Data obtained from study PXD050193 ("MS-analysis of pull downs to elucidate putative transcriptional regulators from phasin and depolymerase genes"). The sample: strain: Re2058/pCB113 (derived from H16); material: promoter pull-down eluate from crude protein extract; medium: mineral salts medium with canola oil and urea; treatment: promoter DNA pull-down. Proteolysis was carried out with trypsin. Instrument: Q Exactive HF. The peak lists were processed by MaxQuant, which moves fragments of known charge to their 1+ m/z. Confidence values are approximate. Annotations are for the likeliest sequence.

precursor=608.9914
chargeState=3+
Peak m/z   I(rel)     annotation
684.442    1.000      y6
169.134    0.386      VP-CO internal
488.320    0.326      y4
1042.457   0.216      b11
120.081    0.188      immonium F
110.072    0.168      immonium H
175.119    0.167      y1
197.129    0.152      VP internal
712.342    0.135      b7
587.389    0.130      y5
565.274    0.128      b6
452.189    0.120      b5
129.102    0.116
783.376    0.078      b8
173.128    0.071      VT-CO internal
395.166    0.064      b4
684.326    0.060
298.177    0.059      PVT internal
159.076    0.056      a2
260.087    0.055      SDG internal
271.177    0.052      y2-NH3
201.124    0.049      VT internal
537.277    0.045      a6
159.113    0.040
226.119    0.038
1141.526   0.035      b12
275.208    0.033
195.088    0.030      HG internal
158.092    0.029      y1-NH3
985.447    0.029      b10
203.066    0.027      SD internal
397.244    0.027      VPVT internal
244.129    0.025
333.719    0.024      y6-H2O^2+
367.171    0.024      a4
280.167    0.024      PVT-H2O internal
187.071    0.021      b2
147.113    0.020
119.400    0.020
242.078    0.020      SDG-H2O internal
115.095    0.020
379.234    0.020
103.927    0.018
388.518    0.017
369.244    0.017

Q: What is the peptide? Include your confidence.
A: DAAHGLFASDGVPVTVIR (99%)

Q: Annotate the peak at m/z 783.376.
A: The peak at m/z 783.376 is assigned to b8, which represents the first 8 residues (DAAHGLFA), charge 1+.

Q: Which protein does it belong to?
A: 3-hydroxyacyl-CoA dehydrogenase (paaH2, Q0KCM8), residues 395 to 412.

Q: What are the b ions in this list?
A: b2, b4, b5, b6, b7, b8, b10, b11 and b12.